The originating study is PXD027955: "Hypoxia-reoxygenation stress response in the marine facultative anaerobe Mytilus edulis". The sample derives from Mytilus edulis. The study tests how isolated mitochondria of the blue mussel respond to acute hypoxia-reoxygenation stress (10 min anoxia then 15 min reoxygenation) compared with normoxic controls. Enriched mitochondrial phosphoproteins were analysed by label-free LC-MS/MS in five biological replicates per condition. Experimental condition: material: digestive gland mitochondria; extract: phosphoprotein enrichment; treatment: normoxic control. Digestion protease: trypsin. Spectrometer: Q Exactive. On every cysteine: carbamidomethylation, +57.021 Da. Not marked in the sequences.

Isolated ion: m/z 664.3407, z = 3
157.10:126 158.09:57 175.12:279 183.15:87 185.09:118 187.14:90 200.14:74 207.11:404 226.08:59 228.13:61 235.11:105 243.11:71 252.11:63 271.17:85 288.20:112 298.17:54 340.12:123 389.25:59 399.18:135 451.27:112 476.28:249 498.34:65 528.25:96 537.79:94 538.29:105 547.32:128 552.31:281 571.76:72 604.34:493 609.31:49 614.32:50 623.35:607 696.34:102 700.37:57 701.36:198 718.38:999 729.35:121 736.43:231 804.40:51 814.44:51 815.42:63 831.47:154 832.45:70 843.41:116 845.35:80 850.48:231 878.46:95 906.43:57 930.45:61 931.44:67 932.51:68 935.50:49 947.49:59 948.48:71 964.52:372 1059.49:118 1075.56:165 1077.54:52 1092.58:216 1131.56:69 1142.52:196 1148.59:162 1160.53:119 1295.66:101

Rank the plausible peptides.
{"SPIFNHFSETINGASTLR": "99%"}

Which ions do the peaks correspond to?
{"a(2)": 157.10, "y(1)-NH3": 158.09, "y(1)": 175.12, "b(2)": 185.09, "int. IN-CO": 200.14, "int. FS-CO": 207.11, "int. IN": 228.13, "int. FS": 235.11, "int. NGA": 243.11, "int. NH": 252.11, "y(2)-NH3": 271.17, "y(2)": 288.20, "b(3)": 298.17, "y(3)": 389.25, "int. FNH": 399.18, "y(4)": 476.28, "y(5)": 547.32, "b(10)-H2O^2+": 571.76, "y(6)": 604.34, "int. PIFNH": 609.31, "b(6)": 696.34, "y(7)-H2O": 700.37, "y(7)-NH3": 701.36, "y(7)": 718.38, "y(8)-NH3": 814.44, "y(8)": 831.47, "b(7)": 843.41, "b(8)": 930.45, "y(9)": 932.51, "b(9)": 1059.49, "y(11)-NH3": 1131.56, "b(10)-H2O": 1142.52, "y(11)": 1148.59, "b(10)": 1160.53, "y(12)": 1295.66}

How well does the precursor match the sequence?
The error is +4.7 ppm, given a calculated m/z of 664.3376.

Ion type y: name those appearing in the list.
y1, y2, y3, y4, y5, y6, y7, y8, y9, y11 and y12.

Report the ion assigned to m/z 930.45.
mz=930.45; ion=b(8); description=the first 8 residues (SPIFNHFS), charge 1+

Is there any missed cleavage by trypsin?
None.